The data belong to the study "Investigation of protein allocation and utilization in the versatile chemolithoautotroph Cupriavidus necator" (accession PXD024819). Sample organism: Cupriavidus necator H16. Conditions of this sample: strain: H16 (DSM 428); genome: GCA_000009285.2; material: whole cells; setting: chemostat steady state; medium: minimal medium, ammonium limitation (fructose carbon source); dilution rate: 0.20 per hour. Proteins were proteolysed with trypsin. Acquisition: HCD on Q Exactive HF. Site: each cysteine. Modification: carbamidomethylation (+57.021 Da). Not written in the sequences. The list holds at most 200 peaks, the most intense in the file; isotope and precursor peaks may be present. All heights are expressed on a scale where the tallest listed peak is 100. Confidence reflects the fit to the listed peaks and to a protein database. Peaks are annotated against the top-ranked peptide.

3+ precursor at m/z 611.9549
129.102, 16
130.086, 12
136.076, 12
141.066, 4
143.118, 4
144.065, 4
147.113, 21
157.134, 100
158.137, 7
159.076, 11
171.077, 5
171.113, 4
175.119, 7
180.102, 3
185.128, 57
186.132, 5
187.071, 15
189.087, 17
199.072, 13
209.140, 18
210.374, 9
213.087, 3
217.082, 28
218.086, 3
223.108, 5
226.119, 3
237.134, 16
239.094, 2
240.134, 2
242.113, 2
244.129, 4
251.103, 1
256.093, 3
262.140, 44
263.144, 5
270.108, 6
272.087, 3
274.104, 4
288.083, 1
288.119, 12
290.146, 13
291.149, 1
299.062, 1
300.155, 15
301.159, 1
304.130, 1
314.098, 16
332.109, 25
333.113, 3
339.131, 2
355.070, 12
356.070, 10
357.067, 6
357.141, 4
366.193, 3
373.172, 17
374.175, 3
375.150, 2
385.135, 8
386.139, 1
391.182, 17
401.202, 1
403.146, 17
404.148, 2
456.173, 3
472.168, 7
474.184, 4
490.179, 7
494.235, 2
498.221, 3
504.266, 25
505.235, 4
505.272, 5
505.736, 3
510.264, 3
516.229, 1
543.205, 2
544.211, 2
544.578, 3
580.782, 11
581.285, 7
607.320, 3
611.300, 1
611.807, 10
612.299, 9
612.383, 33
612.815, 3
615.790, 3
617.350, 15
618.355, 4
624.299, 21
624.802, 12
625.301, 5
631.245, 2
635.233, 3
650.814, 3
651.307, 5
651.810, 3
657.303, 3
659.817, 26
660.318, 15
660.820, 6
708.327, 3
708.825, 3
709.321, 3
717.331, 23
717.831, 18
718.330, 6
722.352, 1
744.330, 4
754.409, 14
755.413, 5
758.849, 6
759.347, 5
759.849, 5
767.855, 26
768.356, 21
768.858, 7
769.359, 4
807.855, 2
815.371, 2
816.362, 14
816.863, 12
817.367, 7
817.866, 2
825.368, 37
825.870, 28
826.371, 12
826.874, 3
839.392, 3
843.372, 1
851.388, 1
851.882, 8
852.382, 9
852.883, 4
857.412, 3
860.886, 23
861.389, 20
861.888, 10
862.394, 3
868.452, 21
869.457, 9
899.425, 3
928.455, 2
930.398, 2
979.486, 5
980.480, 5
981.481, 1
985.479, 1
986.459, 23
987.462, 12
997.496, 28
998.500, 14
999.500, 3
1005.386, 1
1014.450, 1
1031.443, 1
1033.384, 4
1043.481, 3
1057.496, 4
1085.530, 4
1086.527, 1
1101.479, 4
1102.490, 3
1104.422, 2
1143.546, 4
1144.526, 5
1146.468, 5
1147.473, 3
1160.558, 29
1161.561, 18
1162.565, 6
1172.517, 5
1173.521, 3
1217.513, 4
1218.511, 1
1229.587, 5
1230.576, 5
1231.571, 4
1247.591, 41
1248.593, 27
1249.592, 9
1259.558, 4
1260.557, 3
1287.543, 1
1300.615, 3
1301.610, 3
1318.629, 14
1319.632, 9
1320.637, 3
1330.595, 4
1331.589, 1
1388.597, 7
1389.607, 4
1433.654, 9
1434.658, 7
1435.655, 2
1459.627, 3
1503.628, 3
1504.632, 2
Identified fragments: y1 147.113; y2 262.140; y3 391.182; y4 504.266; y5 617.350; y6 754.409; y7 868.452; y8 997.496; y9 1160.558; y9(2+) 580.782; y10 1247.591; y10(2+) 624.299; y11 1318.629; y11(2+) 659.817; y12 1433.654; y12(2+) 717.331; y13(2+) 767.855; y14(2+) 825.368; y15(2+) 860.886; b2 185.128; b3 300.155; b4 401.202; b5 516.229; b11 1217.513; b12 1330.595; y1-18 129.102; y1-17 130.086; y2-18 244.129; y3-18 373.172; y8-18 979.486; y10-18 1229.587; y10-17(2+) 615.790; y11-18 1300.615; y11-17 1301.610; y11-18(2+) 650.814; y11-17(2+) 651.307; y12-18(2+) 708.327; y13-18(2+) 758.849; y14-18(2+) 816.362; y15-18(2+) 851.882; b5-18 498.221; a2 157.134; int(AS-18) 141.066; int(AS) 159.076; int(AD) 187.071; int(DT-28) 189.087; int(DT-18) 199.072; int(DT) 217.082; int(SY-28) 223.108; int(SY) 251.103; int(DAS-18) 256.093; int(ADT-18) 270.108; int(DAS) 274.104; int(ADT) 288.119; int(DTD-18) 314.098; int(DTD) 332.109; int(TDAS) 375.150; int(ADTD) 403.146; int(ENHL) 494.235; int(YENH) 544.211; imm(Y) 136.076; a2 isotope 158.137; b2 isotope 186.132; int(DT) isotope 218.086; y2 isotope 263.144; b3 isotope 301.159; int(DTD) isotope 333.113; y3-18 isotope 374.175; int(ADTD) isotope 404.148; y4 isotope 505.272; y9(2+) isotope 581.285; y5 isotope 618.355; y10(2+) isotope 624.802; y10(2+) 2nd isotope 625.301; y11-17(2+) isotope 651.810; y11(2+) isotope 660.318; y11(2+) 2nd isotope 660.820; y12-18(2+) isotope 708.825; y12-18(2+) 2nd isotope 709.321; y12(2+) isotope 717.831; y12(2+) 2nd isotope 718.330; y6 isotope 755.413; y13-18(2+) isotope 759.347; y13-18(2+) 2nd isotope 759.849; y13(2+) isotope 768.356; y13(2+) 2nd isotope 768.858; y13(2+) 3rd isotope 769.359; y14-18(2+) isotope 816.863; y14-18(2+) 2nd isotope 817.367; y14-18(2+) 3rd isotope 817.866; y14(2+) isotope 825.870; y14(2+) 2nd isotope 826.371; y14(2+) 3rd isotope 826.874; y15-18(2+) isotope 852.382; y15-18(2+) 2nd isotope 852.883; y15(2+) isotope 861.389; y15(2+) 2nd isotope 861.888; y15(2+) 3rd isotope 862.394; y7 isotope 869.457; y8-18 isotope 980.480; y8-18 2nd isotope 981.481; y8 isotope 998.500; y8 2nd isotope 999.500; y9 isotope 1161.561; y9 2nd isotope 1162.565; b11 isotope 1218.511; y10 isotope 1248.593; y10 2nd isotope 1249.592; y11 isotope 1319.632; y11 2nd isotope 1320.637; b12 isotope 1331.589; y12 isotope 1434.658; y12 2nd isotope 1435.655
Candidate: LADTDASYENHLLEDK
Probability correct: 0.99
Molecular formula: C78H120N20O31
Calculated monoisotopic mass: 1832.8428 Da
Share of listed intensity explained: 76%
Backbone bonds with an ion: 15 of 15
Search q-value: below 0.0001
Taxon: Cupriavidus necator
Precursor neutral mass: 1832.843 Da
Residues the ladder does not order: none